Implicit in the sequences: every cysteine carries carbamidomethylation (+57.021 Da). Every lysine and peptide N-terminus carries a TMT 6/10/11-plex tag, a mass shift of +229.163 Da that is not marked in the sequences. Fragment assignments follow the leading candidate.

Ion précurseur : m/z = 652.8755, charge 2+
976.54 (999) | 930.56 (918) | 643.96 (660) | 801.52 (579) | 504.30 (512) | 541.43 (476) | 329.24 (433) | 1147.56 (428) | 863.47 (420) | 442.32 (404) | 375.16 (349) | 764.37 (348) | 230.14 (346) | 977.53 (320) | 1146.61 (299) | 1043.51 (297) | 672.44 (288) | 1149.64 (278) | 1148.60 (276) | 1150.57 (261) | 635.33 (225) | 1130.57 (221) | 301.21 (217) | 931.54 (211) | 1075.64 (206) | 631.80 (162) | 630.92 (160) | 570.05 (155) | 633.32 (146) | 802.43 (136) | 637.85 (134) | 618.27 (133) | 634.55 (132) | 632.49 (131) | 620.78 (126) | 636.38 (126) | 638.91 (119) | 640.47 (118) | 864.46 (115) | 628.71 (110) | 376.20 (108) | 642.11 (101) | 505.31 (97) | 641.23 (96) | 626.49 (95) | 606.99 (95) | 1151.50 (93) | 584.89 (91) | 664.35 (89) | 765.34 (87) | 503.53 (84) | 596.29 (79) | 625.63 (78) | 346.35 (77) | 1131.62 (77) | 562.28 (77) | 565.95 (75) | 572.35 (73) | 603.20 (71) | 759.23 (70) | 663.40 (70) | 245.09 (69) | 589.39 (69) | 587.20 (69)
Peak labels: 245.09 [y2-17], 301.21 [a1], 329.24 [b1], 375.16 [y3], 376.20 [y3 iso1], 442.32 [b2], 504.30 [y4], 505.31 [y4 iso1], 541.43 [b3], 633.32 [y5], 643.96 [prec-18^2+], 672.44 [b4], 764.37 [y6], 765.34 [y6 iso1], 801.52 [b5], 802.43 [b5 iso1], 863.47 [y7], 864.46 [y7 iso1], 930.56 [b6], 931.54 [b6 iso1], 976.54 [y8], 977.53 [y8 iso1], 1043.51 [b7], 1130.57 [b8], 1131.62 [b8 iso1]
Peptide call: VLVMEEISR
Estimated confidence: 99%
Modifications: only the fixed ones; Chemical formula: C54[13C]4H102N13[15N]O17S; Share of listed intensity explained: 61%; Cleavages seen: 8 of 8; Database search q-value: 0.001; From protein: Isovaleryl-CoA dehydrogenase, mitochondrial (Ivd, Q9JHI5); Organism: Mus musculus; Termini: one end was not made by the enzyme; Order not shown by the fragments: none

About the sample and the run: The sample material stems from Mus musculus. Enzyme used for proteolysis: trypsin. Fragment spectra were generated by CID and measured on Orbitrap Fusion Lumos. MS2 resolution: low (0.5 m/z tolerance).